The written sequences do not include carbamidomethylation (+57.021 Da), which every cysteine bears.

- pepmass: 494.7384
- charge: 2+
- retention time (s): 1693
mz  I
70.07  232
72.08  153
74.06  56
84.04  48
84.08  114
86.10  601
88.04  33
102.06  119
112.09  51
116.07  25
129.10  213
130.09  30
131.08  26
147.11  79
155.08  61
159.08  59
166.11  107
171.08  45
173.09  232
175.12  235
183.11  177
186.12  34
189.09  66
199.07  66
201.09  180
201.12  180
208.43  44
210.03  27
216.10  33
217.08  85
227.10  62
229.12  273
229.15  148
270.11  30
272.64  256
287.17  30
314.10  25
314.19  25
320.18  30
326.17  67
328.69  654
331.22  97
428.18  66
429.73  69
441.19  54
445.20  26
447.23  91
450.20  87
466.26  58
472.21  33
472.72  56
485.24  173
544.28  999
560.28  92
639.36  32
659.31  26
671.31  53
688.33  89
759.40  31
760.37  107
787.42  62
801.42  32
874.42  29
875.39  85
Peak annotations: y1 +R = 175.12, y5 = 447.23, y6 +P = 544.28, y6(2+) = 272.64, y7 +D = 659.31, y8 +T = 760.37, y9 +D = 875.39, b2 +LD = 229.12, b4 +TD = 445.20, a2 = 201.12, internal GT-28 = 131.08, internal PG = 155.08, internal GT = 159.08, internal DT-28 = 189.09, internal DT-18 = 199.07, internal GGT = 216.10, internal DT = 217.08, internal DPG = 270.11, imm. P = 70.07, imm. T = 74.06, imm. L/I = 86.10, imm. D = 88.04, imm. R-17 = 112.09
Putative IDs:
#1 LDTDPGGTGR | 98%
PTMs: none; Calculated monoisotopic mass: 987.4621 Da; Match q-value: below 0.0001; Source protein: NAD-dependent aldehyde dehydrogenase (RAM_06065, A0A9R0U6N5); Protein positions: 123-132; Taxon: Amycolatopsis mediterranei; Order not shown by the fragments: G6-G9

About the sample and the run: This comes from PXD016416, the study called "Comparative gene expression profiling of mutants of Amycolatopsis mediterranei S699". The sample was sourced from Amycolatopsis mediterranei S699. Experimental condition: material: cells. Proteins were cut into peptides with trypsin. The spectra were recorded on Q Exactive.